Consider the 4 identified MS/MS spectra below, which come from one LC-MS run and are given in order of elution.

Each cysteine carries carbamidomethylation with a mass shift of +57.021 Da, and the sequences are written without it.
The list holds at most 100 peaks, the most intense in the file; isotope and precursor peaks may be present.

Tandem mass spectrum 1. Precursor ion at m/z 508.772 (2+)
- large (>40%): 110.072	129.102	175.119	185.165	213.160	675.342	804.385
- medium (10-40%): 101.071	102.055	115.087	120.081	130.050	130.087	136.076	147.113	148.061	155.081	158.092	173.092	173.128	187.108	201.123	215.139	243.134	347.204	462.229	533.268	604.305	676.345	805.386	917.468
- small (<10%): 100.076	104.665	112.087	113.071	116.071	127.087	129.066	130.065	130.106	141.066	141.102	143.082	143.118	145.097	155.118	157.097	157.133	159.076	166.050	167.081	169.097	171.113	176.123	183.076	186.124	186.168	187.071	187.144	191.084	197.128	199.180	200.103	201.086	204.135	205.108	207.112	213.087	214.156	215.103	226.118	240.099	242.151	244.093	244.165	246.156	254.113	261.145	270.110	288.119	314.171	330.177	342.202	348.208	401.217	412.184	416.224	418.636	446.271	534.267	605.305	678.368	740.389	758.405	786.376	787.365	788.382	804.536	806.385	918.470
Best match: VLEAAADTAR
Match probability: 99%
Lower-ranked matches: none in contention
Fragment ions: a2 at 185.17, y8 at 804.39, y7 at 675.34, b2 at 213.16, y1 at 175.12, y3 at 347.20, y6 at 604.31, y8 iso1 at 805.39, y5 at 533.27, imm(E) at 102.06, int LE at 243.13, y7 iso1 at 676.35, int TA at 173.09, y4 at 462.23, y1-NH3 at 158.09, int LE-CO at 215.14, int TA-H2O at 155.08, y9 at 917.47, int AA-CO at 115.09, y8-H2O at 786.38, y6 iso1 at 605.31, imm(R-NH3) at 112.09, int TA-CO at 145.10, int AD-CO at 159.08, y2 at 246.16, a2 iso1 at 186.17, int AA at 143.08, int AD at 187.07, int EA-H2O at 183.08, b3 at 342.20, int EA at 201.09, int LEA at 314.17, y3-NH3 at 330.18, y5 iso1 at 534.27, y9 iso1 at 918.47, y3 iso1 at 348.21, int ADT at 288.12, y8 iso2 at 806.39, int ADT-H2O at 270.11, y1 iso1 at 176.12, y8-NH3 at 787.37

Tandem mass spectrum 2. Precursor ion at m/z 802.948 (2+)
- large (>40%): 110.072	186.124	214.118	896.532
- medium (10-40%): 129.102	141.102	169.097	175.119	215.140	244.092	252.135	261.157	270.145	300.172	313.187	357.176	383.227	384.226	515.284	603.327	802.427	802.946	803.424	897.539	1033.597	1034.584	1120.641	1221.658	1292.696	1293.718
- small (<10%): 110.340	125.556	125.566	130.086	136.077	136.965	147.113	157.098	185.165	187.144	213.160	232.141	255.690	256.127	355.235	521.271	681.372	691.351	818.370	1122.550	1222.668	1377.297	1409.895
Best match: NVVATSHPLAAQAGLR
Match probability: 90%
Lower-ranked matches: none in contention
Fragment ions: y9 at 896.53, a2 at 186.12, b2 at 214.12, imm(H) at 110.07, y9 iso1 at 897.54, y1 at 175.12, b3 at 313.19, y13 at 1292.70, b4 at 384.23, precursor++ at 802.95, y12 at 1221.66, y11 at 1120.64, y10 at 1033.60, y12 iso1 at 1222.67, b7-H2O at 691.35

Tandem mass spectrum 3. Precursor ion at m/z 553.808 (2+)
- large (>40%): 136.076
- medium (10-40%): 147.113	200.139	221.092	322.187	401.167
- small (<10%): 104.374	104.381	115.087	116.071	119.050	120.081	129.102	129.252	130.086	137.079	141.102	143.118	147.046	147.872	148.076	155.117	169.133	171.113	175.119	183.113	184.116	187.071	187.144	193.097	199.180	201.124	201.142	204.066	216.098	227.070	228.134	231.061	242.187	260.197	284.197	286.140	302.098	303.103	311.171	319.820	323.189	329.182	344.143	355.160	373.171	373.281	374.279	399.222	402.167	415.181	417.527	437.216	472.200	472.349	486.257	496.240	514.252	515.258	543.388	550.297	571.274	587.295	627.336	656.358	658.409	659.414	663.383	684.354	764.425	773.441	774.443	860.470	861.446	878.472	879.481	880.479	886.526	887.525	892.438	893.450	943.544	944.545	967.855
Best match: YGLDDAVLIK
Match probability: 99%
Lower-ranked matches: none in contention
Fragment ions: imm(Y) at 136.08, b2 at 221.09, y1 at 147.11, int GLDD at 401.17, y9 at 943.54, int DDA at 302.10, y3 at 373.28, y7 at 773.44, a2 at 193.10, imm(Y) iso1 at 137.08, y1-NH3 at 130.09, int GLD at 286.14, y2 at 260.20, y9 iso1 at 944.55, y1-H2O at 129.10, int GL-CO at 143.12, y7 iso1 at 774.44, int DAVL at 399.22, int LDDA at 415.18, y6 at 658.41, y5 at 543.39, int GL at 171.11, int AVL at 284.20, y4 at 472.35, y8 at 886.53, int GLDD iso1 at 402.17, int DD at 231.06, y6 iso1 at 659.41, y8 iso1 at 887.53, int DA at 187.07, int LDD at 344.14, y2-H2O at 242.19, int DDA iso1 at 303.10
Probably co-isolated: NINTLIDFR, charge 2, m/z 553.30; its peaks: y1 at 175.12, b2 at 228.13, y2 at 322.19, y3 at 437.22, y4 at 550.30, y5 at 663.38, y6 at 764.43, y7 at 878.47

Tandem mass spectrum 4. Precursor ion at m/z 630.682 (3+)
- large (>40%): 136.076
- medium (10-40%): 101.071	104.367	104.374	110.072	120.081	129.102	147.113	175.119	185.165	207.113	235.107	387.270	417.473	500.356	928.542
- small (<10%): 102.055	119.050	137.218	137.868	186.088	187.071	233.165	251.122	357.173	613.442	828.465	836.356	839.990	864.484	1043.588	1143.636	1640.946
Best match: YAGQTVKVDGEELLVIR
Match probability: 90%
Lower-ranked matches: none in contention
Fragment ions: imm(Y) at 136.08, a2 at 207.11, y1 at 175.12, y4 at 500.36, y3 at 387.27, imm(Q) at 101.07, b2 at 235.11, y8 at 928.54, y15++ at 828.47, imm(E) at 102.06, y5 at 613.44, int GQ at 186.09, y9 at 1043.59, int GE at 187.07

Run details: The sample was sourced from Bordetella bronchiseptica. Experimental condition: material: cells; medium: Stainer-Scholte medium. Protease for the digest: trypsin. The spectra were recorded on Q Exactive.